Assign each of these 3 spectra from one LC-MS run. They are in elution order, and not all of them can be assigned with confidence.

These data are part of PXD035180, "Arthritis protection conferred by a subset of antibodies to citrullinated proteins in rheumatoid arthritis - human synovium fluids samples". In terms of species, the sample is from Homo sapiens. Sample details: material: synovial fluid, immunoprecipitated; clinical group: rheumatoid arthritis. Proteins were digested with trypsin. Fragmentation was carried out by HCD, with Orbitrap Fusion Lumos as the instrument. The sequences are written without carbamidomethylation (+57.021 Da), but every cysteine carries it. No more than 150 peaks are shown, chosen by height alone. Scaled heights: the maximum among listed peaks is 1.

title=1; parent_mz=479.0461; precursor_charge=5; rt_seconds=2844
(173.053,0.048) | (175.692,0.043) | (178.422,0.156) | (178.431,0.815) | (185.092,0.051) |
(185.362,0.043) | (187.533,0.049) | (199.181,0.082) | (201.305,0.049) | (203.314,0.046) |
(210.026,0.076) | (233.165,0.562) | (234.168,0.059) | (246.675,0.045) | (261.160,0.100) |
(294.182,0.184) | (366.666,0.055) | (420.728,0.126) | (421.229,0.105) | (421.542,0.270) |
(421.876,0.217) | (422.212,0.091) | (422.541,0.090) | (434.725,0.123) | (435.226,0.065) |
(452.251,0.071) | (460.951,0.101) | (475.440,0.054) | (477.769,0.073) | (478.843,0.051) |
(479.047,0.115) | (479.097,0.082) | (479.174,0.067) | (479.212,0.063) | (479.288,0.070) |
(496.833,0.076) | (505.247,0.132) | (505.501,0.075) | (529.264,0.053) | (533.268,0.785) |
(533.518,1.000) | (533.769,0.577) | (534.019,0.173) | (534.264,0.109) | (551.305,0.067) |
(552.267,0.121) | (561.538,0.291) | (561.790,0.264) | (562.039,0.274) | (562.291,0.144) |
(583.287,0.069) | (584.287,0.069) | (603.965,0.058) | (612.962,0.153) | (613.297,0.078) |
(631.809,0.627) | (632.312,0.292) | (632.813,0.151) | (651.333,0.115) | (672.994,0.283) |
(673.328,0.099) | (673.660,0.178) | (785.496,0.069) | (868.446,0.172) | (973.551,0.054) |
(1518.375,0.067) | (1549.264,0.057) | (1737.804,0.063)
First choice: FLLYNRSPHPPEKCVEEFK as its M+1 isotope
How sure: high
Peak annotations:
| m/z | ion |
|---|---|
| 631.809 | y10²⁺ |
| 233.165 | a2 |
| 632.312 | y10²⁺ 13C |
| 672.994 | y16³⁺ |
| 421.542 | y10³⁺ |
| 421.876 | y10³⁺ 13C |
| 294.182 | y2 |
| 673.660 | y16³⁺ 13C2 |
| 632.813 | y10²⁺ 13C2 |
| 552.267 | y4 |
| 479.047 | parent⁵⁺ 13C |
| 651.333 | y5 |
| 261.160 | b2 |
| 673.328 | y16³⁺ 13C |
| 422.212 | y10³⁺ 13C2 |
| 452.251 | PPEK internal |
| 583.287 | y9²⁺ |
| 234.168 | a2 13C |
| 475.440 | parent-NH3⁵⁺ |
| 478.843 | parent⁵⁺ |

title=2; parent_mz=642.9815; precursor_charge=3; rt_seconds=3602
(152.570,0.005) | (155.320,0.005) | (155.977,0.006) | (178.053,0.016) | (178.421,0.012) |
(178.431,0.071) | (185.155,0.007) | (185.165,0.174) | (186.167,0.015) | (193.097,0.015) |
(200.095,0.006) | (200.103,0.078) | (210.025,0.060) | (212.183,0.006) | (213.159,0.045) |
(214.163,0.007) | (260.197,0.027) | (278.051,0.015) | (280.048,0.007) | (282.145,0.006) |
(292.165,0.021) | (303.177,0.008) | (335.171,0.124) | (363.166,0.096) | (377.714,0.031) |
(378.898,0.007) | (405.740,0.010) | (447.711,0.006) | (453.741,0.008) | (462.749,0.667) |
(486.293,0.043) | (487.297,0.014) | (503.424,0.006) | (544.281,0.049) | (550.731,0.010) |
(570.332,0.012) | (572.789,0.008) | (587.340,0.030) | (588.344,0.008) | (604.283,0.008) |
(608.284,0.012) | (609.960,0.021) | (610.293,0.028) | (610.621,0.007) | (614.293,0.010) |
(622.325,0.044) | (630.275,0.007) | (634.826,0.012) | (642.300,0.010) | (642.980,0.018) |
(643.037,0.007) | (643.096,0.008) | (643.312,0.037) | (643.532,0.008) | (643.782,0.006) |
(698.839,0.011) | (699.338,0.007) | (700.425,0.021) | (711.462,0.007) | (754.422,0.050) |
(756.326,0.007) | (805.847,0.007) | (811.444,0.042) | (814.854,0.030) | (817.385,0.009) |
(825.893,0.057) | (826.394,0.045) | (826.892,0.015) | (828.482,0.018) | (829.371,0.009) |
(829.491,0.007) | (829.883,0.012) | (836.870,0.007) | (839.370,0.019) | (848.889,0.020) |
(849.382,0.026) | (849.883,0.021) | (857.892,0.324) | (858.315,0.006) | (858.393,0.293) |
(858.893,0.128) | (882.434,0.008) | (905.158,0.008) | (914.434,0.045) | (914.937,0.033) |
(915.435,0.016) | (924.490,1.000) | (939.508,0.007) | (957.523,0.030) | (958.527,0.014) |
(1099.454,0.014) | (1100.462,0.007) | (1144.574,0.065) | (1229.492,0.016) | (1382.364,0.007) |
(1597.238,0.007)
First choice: unassigned

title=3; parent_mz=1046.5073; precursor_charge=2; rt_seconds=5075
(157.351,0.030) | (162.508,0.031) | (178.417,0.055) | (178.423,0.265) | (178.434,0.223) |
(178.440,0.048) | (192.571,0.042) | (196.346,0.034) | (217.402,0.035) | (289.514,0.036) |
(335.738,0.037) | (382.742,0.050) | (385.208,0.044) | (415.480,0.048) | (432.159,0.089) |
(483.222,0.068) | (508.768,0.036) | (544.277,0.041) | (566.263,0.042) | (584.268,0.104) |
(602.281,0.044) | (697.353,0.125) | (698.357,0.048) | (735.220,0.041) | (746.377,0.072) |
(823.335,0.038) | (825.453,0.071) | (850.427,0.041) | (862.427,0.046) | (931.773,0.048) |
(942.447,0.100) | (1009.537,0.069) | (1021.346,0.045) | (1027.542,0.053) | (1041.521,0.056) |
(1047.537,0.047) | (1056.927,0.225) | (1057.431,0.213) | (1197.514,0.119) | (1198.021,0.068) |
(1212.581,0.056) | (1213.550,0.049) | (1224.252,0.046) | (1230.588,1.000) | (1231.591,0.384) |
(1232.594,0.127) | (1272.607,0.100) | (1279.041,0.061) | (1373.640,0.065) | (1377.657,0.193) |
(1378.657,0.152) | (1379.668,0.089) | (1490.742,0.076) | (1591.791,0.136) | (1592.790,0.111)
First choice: [+43.0058]-SSPSVTLFPPSSEELETNK
How sure: very low
Peak annotations:
| m/z | ion |
|---|---|
| 1377.657 | y12 |
| 1378.657 | y12 13C |
| 1591.791 | y14 |
| 697.353 | b7-H2O |
| 1592.790 | y14 13C |
| 584.268 | b6-H2O |
| 1379.668 | y12 13C2 |
| 1490.742 | y13 |
| 483.222 | b5-H2O |
| 1212.581 | b12-H2O |
| 1213.550 | y11-NH3 |
| 698.357 | b7-H2O 13C |
| 862.427 | b8 |
| 385.208 | PSVT internal |
| 602.281 | b6 |